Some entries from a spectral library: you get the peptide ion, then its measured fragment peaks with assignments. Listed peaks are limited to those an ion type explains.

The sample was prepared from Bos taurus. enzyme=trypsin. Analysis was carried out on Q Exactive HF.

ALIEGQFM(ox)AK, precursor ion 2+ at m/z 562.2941
84.081	2	imm K-NH3
86.097	100	imm L/I
101.071	1	imm Q
129.102	2	y1-H2O
130.086	2	y1-NH3
147.113	3	y1
157.133	55	a2
185.128	52	b2
186.087	2	int. GQ
199.180	7	int. LI-CO
215.139	16	int. IE-CO
218.150	4	y2
227.175	2	int. LI
243.134	15	int. IE
295.111	1	int. FM(ox)
297.119	2	int. EGQ-H2O
298.212	10	b3
301.187	3	y3-CH4SO
315.130	1	int. EGQ
333.154	1	int. GQF
365.184	8	y3
427.255	1	b4
438.234	2	y8-CH4SO^2
448.255	4	y4-CH4SO
470.233	4	y8^2
512.253	7	y4
623.289	1	y5-NH3
633.334	17	y6-CH4SO
640.313	2	y5
697.332	38	y6
762.375	18	y7-CH4SO
808.363	6	y7-H2O
826.374	31	y7
875.460	10	y8-CH4SO
939.457	14	y8
Estimated confidence: 0.99

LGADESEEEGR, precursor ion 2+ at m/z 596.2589
86.097	100	imm L/I
171.113	67	b2
232.141	28	y2
242.151	27	b3
361.184	16	y3
619.269	20	y5
706.300	54	y6
835.342	34	y7
950.371	38	y8
Estimated confidence: 0.99

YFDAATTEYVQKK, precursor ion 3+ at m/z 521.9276
120.081	55	imm F
129.102	57	y1-H2O
130.087	19	y1-NH3
136.075	100	imm Y
147.113	30	y1
258.108	7	int. DAA
283.144	33	a2
334.140	5	int. FDA
385.256	5	y3-H2O
498.774	7	y8^2
534.290	7	y9^2
569.810	6	y10^2
627.319	7	y11^2
665.401	9	y5
700.857	5	y12^2
701.353	7	y12^2 M+1
794.439	9	y6
895.482	10	y7
996.534	7	y8
Estimated confidence: 0.99